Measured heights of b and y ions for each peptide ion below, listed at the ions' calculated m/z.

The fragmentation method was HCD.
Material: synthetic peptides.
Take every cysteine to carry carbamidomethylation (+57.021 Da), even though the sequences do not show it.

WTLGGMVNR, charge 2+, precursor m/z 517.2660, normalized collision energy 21
(260.139,15) (y_4(2+))|(288.134,48) (b_2)|(289.162,5) (y_2)|(373.703,8) (y_7(2+))|(388.230,8) (y_3)|(458.240,2) (b_4)|
(519.271,5) (y_4)|(576.292,12) (y_5)|(633.314,55) (y_6)|(746.398,100) (y_7)|(847.445,18) (y_8)

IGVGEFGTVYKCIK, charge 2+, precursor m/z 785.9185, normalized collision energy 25
(147.113,21) (y_1)|(171.113,15) (b_2)|(260.197,9) (y_2)|(270.181,12) (b_3)|(327.203,7) (b_4)|(420.228,29) (y_3)|
(456.245,22) (b_5)|(484.765,3) (y_8(2+))|(548.323,20) (y_4)|(558.299,14) (y_9(2+))|(576.308,3) (b_11(2+))|(603.314,13) (b_6)|
(622.821,10) (y_10(2+))|(651.332,85) (y_11(2+))|(656.324,10) (b_12(2+))|(660.335,4) (b_7)|(700.866,79) (y_12(2+))|(711.386,40) (y_5)|
(712.866,8) (b_13(2+))|(729.376,100) (y_13(2+))|(761.383,4) (b_8)|(810.454,20) (y_6)|(860.451,9) (b_9)|(911.502,20) (y_7)|
(968.523,80) (y_8)|(1023.515,5) (b_10)|(1115.592,78) (y_9)|(1151.609,9) (b_11)|(1244.634,16) (y_10)|(1301.656,44) (y_11)|
(1311.640,9) (b_12)|(1400.724,3) (y_12)|(1424.724,18) (b_13)|(1457.746,3) (y_13)

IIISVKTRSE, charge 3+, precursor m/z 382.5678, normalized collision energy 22
(227.175,9) (b_2)|(310.672,1) (y_5(2+))|(360.206,3) (y_6(2+))|(403.722,15) (y_7(2+))|(460.264,100) (y_8(2+))|(492.241,4) (y_4)|
(516.806,59) (y_9(2+))|(620.336,3) (y_5)|(719.405,1) (y_6)|(806.437,4) (y_7)

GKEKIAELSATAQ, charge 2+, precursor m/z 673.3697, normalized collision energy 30
(147.076,100) (y_1)|(186.124,3) (b_2)|(218.114,62) (y_2)|(315.166,2) (b_3)|(319.161,16) (y_3)|(390.198,7) (y_4)|
(435.258,3) (b_8(2+))|(443.261,3) (b_4)|(477.230,6) (y_5)|(478.774,3) (b_9(2+))|(514.293,9) (b_10(2+))|(564.817,12) (b_11(2+))|
(590.314,2) (y_6)|(600.335,13) (b_12(2+))|(627.382,12) (b_6)|(756.425,14) (b_7)|(790.394,2) (y_8)|(869.509,19) (b_8)|
(956.541,12) (b_9)|(1027.578,25) (b_10)|(1128.626,26) (b_11)|(1199.663,29) (b_12)

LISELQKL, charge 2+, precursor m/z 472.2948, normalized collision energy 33
(132.102,91) (y_1)|(227.175,27) (b_2)|(260.197,49) (y_2)|(314.207,4) (b_3)|(388.255,11) (y_3)|(415.753,9) (y_7(2+))|
(501.340,18) (y_4)|(630.382,9) (y_5)|(684.393,53) (b_6)|(717.414,100) (y_6)|(830.498,20) (y_7)